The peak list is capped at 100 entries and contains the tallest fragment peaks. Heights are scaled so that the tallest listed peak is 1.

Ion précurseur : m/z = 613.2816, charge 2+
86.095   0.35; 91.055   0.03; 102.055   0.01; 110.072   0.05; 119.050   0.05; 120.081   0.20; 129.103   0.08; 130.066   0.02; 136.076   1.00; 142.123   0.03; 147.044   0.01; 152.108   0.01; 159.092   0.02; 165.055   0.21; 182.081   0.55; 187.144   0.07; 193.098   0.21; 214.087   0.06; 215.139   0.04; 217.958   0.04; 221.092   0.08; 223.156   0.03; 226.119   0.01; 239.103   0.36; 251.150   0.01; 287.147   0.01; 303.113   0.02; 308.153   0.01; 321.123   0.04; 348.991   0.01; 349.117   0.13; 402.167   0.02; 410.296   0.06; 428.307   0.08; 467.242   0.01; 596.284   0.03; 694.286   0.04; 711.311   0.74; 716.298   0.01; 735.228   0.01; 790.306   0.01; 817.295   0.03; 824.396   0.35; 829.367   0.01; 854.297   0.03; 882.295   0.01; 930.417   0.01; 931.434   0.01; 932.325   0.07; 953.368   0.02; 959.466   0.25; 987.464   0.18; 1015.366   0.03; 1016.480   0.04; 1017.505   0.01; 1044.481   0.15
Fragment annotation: 86.095: Imm-L/I; 102.055: Imm-E; 120.081: Imm-F; 136.076: Imm-Y; 182.081: y1; 221.092: y2-H2O; 239.103: y2; 402.167: y3; 467.242: b3; 596.284: b4; 694.286: b5-NH3; 711.311: b5; 824.396: b6; 959.466: a7; 987.464: b7; 1016.480: a8; 1044.481: b8
Top hit: RYFEDIYGY
Reliability: 0.99
Also possible: n/a
Elemental formula: C59H76N12O17; Theoretical neutral mass: 1224.5451 Da; Precursor mass error: +2.9 ppm; Bond coverage: 6 of 8; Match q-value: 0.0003; Protein match: Cleavage and polyadenylation specificity factor subunit 1 (CPSF1, Q10570); Protein positions: 932-940; Neutral mass: 1224.549 Da

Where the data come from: The sample was taken from Homo sapiens. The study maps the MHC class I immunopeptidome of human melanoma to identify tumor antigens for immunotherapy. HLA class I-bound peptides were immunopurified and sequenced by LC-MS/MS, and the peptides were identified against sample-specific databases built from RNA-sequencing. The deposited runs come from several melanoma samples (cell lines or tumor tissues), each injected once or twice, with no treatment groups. Sample conditions: extract: MHC class I immunoprecipitated peptides. The analysis was done without digesting the sample with a protease. Instrument = orbitrap.